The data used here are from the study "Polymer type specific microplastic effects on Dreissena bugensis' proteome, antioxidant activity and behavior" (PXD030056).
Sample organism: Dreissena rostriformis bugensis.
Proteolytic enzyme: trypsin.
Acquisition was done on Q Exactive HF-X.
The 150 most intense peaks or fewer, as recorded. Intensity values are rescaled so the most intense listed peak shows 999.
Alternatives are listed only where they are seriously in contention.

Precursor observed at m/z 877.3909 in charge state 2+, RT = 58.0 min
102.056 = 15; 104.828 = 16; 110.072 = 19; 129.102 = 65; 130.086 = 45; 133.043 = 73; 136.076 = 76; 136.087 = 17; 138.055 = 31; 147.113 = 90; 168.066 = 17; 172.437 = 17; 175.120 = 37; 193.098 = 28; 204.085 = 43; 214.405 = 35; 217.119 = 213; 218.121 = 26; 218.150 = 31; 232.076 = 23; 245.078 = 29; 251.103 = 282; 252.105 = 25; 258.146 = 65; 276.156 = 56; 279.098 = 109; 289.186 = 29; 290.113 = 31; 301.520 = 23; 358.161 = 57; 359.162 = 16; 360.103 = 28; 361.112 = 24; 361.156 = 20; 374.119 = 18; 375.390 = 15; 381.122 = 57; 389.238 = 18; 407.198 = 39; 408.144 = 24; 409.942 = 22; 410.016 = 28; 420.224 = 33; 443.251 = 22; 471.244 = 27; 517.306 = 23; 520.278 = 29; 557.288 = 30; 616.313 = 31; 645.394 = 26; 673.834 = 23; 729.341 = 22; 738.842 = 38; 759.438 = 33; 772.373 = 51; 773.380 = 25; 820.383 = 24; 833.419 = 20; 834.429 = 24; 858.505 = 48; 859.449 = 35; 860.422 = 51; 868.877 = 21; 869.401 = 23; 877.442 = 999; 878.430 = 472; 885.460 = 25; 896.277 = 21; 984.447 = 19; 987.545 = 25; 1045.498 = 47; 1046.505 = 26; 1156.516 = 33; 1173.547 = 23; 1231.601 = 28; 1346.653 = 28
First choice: DYEDDEEVNKQLEK (confident, 99%)
PTMs: none; Elemental formula: C73H112N18O32; Calculated mass: 1752.7690 Da; Share of listed intensity explained: 30%; Bond coverage: 11 of 13; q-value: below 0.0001; From protein: Trafficking protein particle complex subunit (DPMN_053925, A0A9D4CNR9); Residues whose order the peaks leave open: D1-Y2, D5-E6
Matched peaks:
a2: 251.10
b2: 279.10
y1: 147.11
immonium Y: 136.08
y2-H2O: 258.15
y1-H2O: 129.10
int. EEV: 358.16
y2: 276.16
y7: 858.51
y1-NH3: 130.09
y6: 759.44
y10^2: 616.31
y10: 1231.60
y11: 1346.65
int. EDD: 360.10
y5: 645.39
a2 isotope: 252.11
y8: 987.55
b3: 408.14
y4: 517.31
y11^2: 673.83
y12-H2O^2: 729.34
b7: 896.28
prec-NH3^2: 868.88
y3: 389.24
int. DEE: 374.12
int. EEV isotope: 359.16
immonium E: 102.06